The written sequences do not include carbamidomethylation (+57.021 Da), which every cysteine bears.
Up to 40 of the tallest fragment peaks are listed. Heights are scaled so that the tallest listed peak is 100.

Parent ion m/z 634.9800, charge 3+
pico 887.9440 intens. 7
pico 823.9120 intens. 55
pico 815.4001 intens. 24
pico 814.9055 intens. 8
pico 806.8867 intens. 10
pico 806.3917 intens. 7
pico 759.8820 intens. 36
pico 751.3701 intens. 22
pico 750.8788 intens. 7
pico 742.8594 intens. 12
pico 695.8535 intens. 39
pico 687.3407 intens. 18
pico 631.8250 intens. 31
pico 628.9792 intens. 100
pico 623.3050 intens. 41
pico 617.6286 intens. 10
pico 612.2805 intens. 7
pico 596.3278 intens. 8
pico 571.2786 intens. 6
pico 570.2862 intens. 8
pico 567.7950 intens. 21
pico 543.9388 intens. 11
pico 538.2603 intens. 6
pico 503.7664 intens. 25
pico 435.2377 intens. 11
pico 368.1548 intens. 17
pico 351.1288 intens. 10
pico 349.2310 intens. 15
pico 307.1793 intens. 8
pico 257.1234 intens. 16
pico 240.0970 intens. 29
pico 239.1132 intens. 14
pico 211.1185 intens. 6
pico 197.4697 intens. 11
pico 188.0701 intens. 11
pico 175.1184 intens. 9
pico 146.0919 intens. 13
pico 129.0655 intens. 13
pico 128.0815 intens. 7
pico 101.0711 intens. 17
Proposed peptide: QQQQQQQHQQPNRAR
Certainty: very strong
Formula: C75H123N33O26 | Calculated mass: 1901.9317 Da | Precursor mass error: -7.1 ppm | Explained intensity: 70% | Species: Homo sapiens | Observed mass: 1901.918 Da | Residues whose order the peaks leave open: P11-A14
Annotated peaks:
m/z 101.0711: a1
m/z 175.1184: y1
m/z 239.1132: b2-H2O
m/z 240.0970: b2-NH3
m/z 257.1234: b2
m/z 307.1793: y5²⁺
m/z 368.1548: b3-NH3
m/z 435.2377: y7²⁺
m/z 503.7664: y8²⁺
m/z 567.7950: y9²⁺
m/z 596.3278: y5-NH3
m/z 628.9792: p-H2O³⁺
m/z 631.8250: y10²⁺
m/z 687.3407: y11-NH3²⁺
m/z 695.8535: y11²⁺
m/z 751.3701: y12-NH3²⁺
m/z 759.8820: y12²⁺
m/z 815.4001: y13-NH3²⁺
m/z 823.9120: y13²⁺
m/z 887.9440: y14²⁺

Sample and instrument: Sample organism: Homo sapiens. Experimental condition: strain: HEK293; material: cells; extract: total proteome; method: SILAC labelling; fraction: 08. Proteins were proteolysed with trypsin. For these spectra the fragmentation method was HCD.